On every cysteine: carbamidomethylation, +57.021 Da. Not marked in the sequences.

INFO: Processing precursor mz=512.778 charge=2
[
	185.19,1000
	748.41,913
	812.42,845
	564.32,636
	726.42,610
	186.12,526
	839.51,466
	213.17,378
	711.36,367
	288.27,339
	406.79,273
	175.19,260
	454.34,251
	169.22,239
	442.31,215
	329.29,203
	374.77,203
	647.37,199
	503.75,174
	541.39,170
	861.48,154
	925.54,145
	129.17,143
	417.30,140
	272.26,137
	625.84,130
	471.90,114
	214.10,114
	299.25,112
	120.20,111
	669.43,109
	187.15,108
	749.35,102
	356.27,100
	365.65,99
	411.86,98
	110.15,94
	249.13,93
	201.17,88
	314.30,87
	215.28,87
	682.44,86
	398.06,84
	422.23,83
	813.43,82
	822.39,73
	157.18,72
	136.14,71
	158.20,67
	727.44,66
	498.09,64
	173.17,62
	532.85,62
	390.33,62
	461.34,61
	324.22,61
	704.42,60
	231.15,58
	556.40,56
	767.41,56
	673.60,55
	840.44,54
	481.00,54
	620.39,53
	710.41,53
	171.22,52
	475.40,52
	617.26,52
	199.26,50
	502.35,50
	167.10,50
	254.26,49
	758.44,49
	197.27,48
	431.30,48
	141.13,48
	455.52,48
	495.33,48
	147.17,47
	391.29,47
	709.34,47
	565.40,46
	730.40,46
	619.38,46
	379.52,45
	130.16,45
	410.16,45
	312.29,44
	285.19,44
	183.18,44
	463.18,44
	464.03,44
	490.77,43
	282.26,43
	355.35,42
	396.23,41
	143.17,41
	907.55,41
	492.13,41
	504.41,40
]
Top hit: VLTM[+15.9949]FELR [0.99]
Theoretical neutral mass: 1023.5423 Da
Share of listed intensity explained: 37%
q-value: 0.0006
Neutral mass: 1023.541 Da
Residues the ladder does not order: none
Annotated peaks: 175.19 y1; 288.27 y2; 417.30 y3; 564.32 y4; 711.36 y5; 356.27 y5(2+); 812.42 y6; 406.79 y6(2+); 925.54 y7; 213.17 b2; 314.30 b3; 461.34 b4; 157.18 y1-H2O; 907.55 y7-H2O; 185.19 a2; 503.75 precursor-H2O(2+); 120.20 imm(F); 565.40 y4+i; 813.43 y6+i

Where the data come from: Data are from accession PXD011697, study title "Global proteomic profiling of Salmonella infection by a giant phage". Digestion: trypsin. Measurements were performed with Orbitrap Fusion Lumos as the instrument. Fragment tolerance: 0.5 m/z.